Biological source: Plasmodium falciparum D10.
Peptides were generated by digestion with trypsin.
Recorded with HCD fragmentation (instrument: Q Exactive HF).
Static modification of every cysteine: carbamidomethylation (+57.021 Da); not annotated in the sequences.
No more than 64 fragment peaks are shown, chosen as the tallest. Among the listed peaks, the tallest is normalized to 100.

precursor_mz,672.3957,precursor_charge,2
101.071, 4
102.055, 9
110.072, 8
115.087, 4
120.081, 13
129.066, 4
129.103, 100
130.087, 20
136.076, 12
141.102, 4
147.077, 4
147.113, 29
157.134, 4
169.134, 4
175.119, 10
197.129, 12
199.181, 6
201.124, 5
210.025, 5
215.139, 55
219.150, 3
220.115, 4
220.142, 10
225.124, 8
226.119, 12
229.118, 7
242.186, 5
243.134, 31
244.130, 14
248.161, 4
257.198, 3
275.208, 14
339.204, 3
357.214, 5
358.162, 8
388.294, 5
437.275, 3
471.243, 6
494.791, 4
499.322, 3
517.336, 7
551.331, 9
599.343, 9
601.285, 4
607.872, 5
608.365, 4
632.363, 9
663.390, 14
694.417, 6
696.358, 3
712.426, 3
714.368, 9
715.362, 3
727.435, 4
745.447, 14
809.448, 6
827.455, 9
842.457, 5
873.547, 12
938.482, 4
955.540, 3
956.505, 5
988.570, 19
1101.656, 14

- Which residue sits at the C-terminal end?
  Lysine, i.e. K.

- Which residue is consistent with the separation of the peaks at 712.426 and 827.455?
  Between the peaks lies a gap of 115.029, matching aspartate (D), for which the residue mass is 115.027.

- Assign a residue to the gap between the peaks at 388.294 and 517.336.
  The gap is 129.042, which matches glutamate (E), residue mass 129.043.

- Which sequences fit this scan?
  ELLDKLDELKK
ID confidence: firm, 99%

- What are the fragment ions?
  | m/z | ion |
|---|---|
| 147.113 | y_1 |
| 275.208 | y_2 |
| 388.294 | y_3 |
| 517.336 | y_4 |
| 632.363 | y_5 |
| 745.447 | y_6 |
| 873.547 | y_7 |
| 437.275 | y_7(2+) |
| 988.570 | y_8 |
| 494.791 | y_8(2+) |
| 1101.656 | y_9 |
| 551.331 | y_9(2+) |
| 607.872 | y_10(2+) |
| 243.134 | b_2 |
| 471.243 | b_4 |
| 599.343 | b_5 |
| 712.426 | b_6 |
| 827.455 | b_7 |
| 956.505 | b_8 |
| 129.103 | y_1-18 |
| 130.087 | y_1-17 |
| 257.198 | y_2-18 |
| 499.322 | y_4-18 |
| 727.435 | y_6-18 |
| 225.124 | b_2-18 |
| 694.417 | b_6-18 |
| 809.448 | b_7-18 |
| 938.482 | b_8-18 |
| 102.055 | a_1 |
| 215.139 | a_2 |
| 663.390 | p-18(2+) |
| 201.124 | int LD-28 |
| 229.118 | int LD |
| 242.186 | int KL |
| 244.130 | int DK |
| 357.214 | int LDK |
| 358.162 | int LDE |